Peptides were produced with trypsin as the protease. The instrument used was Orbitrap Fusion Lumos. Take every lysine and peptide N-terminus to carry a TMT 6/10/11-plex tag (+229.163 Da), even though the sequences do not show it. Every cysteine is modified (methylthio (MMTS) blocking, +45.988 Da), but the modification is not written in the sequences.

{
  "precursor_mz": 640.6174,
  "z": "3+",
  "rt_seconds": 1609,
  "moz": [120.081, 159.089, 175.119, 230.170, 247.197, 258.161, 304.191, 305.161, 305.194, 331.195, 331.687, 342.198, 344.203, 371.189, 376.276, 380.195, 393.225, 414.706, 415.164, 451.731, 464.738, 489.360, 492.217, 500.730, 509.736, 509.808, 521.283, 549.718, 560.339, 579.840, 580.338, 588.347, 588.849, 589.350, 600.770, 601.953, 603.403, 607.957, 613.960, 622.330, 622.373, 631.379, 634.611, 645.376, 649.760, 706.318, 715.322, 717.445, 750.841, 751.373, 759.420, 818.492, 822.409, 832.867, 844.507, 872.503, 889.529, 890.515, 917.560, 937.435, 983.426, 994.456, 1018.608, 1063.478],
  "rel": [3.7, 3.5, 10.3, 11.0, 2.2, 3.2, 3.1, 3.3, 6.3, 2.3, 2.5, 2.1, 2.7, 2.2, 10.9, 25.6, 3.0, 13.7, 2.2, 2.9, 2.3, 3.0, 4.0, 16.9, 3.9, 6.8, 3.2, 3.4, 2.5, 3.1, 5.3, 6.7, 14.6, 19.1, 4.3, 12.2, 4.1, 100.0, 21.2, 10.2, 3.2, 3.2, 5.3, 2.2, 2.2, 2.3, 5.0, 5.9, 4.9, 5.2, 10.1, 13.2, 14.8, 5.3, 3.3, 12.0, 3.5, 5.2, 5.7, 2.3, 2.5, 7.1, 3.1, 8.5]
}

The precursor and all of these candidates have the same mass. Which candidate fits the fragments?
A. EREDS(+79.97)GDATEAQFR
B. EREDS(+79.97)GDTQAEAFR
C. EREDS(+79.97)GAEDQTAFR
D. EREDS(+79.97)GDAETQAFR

Answer: D

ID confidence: almost certain, 99%
Peak identities:
p-H3PO4³⁺: 607.957
b4²⁺: 380.195
b7-H3PO4²⁺: 500.730
y7: 822.409
b5-H3PO4²⁺: 414.706
whole tag: 230.170
y1: 175.119
y5: 622.330
y10-H3PO4: 1063.478
y9: 994.456
p-H2O³⁺: 634.611
y6: 751.373
b11-H3PO4²⁺: 715.322
b12-H3PO4²⁺: 750.841
b9-H3PO4²⁺: 600.770
Imm-F: 120.081
b7²⁺: 549.718
y2-NH3: 305.161
b2²⁺: 258.161
y4: 521.283
y3: 393.225
y8: 937.435
b9²⁺: 649.760
b4-H2O²⁺: 371.189